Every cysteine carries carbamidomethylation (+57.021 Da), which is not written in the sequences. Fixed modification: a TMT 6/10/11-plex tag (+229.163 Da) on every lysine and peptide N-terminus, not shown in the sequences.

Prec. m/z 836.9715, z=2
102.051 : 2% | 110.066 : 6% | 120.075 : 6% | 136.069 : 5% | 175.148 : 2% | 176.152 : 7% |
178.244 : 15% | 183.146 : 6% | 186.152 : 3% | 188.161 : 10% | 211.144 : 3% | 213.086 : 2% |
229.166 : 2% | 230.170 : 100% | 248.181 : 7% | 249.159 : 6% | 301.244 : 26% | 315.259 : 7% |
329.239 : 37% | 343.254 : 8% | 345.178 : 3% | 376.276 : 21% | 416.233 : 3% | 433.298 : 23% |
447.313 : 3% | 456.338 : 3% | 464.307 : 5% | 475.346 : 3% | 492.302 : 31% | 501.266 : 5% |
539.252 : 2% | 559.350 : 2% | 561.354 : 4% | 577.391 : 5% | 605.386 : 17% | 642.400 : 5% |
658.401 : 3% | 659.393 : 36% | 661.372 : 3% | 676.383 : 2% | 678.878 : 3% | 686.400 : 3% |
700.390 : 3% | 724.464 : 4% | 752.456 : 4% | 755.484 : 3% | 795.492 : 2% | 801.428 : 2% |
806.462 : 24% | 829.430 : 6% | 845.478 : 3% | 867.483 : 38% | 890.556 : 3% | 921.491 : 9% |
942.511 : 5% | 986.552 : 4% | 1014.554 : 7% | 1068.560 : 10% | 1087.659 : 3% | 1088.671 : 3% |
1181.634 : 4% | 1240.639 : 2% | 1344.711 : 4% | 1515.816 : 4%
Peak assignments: cleaved tag at 230.170; a1+ at 301.244; b1+ at 329.239; y1+ at 376.276; y2+ at 433.298; a2+ at 464.307; b2+ at 492.302; int(YLFD) at 539.252; a3+ at 577.391; b3+ at 605.386; y4+ at 659.393; a4+ at 724.464; b4+ at 752.456; y5+ at 806.462; b5+ at 867.483; y6+ at 921.491; a6+ at 986.552; b6+ at 1014.554; y7+ at 1068.560; y8+ at 1181.634; b8+ at 1240.639; y9+ at 1344.711
Peptide: VYLFDFPEGK (99%)
Modified residues: only the fixed ones
Calculated mass: 1671.9278 Da
Error: +0.4 ppm
Cleavages seen: 8 of 9
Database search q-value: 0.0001
Protein's organism: Homo sapiens
Precursor neutral mass: 1671.928 Da

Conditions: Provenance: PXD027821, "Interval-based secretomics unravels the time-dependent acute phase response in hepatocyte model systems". The analysed material came from Homo sapiens. The study measures time-resolved protein secretion of the hepatocyte cell lines HepG2 and HepaRG after acute-phase stimulation with IL1b or IL6, using short serum-free collection windows over several days. It also tests ADAM and matrix metalloprotease inhibitors, such as TAPI-0, for their effect on cell surface shedding. Samples were multiplexed with TMT labels. Sample conditions: material: secretome (cell culture supernatant). The digesting enzyme was trypsin. MS used: Q Exactive.